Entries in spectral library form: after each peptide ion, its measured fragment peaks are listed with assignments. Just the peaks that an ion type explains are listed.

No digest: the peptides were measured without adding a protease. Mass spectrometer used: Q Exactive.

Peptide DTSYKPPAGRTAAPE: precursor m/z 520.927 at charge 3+
141.10[304] int(PA-CO)
148.06[673] y1
169.10[393] int(PA)
189.09[5219] a2
199.07[2083] b2-H2O
217.08[1533] b2
227.10[2311] y2-H2O
245.11[10000] y2
286.10[3859] b3-H2O
292.17[1907] int(YK)
304.11[1652] b3
435.23[558] y9 2+
449.17[1730] b4-H2O
483.75[3414] y10 2+
623.31[3137] b12 2+
649.83[1459] b13-H2O 2+
658.83[6149] b13 2+
701.36[1758] y7
772.40[654] y8
869.45[2720] y9
948.49[792] y10-H2O
966.50[7848] y10
Estimated probability: 0.99